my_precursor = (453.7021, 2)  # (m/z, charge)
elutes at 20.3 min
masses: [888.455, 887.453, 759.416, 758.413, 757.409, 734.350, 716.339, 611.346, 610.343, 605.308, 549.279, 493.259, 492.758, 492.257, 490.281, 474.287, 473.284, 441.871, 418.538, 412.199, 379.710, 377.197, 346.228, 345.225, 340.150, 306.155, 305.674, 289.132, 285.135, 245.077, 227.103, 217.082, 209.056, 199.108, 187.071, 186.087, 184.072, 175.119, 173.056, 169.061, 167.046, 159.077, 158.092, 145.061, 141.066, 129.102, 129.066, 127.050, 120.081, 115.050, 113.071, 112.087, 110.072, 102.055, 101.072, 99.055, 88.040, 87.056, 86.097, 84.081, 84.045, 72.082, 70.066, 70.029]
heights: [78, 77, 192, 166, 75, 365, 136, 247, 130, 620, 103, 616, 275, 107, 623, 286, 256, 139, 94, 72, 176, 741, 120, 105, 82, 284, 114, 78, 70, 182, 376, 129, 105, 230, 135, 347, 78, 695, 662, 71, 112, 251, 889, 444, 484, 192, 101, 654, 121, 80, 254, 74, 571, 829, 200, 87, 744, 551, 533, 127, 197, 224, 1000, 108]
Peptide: GDEDLAMR
Certainty: firm, 99%
PTMs: none
Calculated mass: 905.3913 Da
Matched intensity: 42%
Bond coverage: 5 of 7
Order not shown by the fragments: G1-D2, A6-M7
Explained peaks: imm. E-H2O (84.045), imm. L/I (86.097), imm. D (88.040), imm. E (102.055), imm. R-NH3 (112.087), a2 (145.061), y1-NH3 (158.092), b2 (173.056), y1 (175.119), y2-NH3 (289.132), y3 (377.197), y4 (490.281), y5 (605.308), y6-H2O (716.339), y6 (734.350)
Probable second peptide in the scan: NAGEPEFHQAVR, 3+, precursor 452.22. Ions: b2 (186.087), y3 (345.225), y4 (473.284), y5 (610.343), y6 (757.409)

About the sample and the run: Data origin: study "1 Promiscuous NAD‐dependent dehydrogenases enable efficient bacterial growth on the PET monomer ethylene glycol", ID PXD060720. The biological source of the sample is Paracoccus denitrificans SD1. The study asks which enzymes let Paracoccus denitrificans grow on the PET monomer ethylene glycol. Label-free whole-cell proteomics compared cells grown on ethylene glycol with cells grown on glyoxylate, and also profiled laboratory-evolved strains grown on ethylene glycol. Experimental condition: material: cells. The digestion used trypsin. How were the spectra acquired? On Orbitrap Exploris 480, using HCD.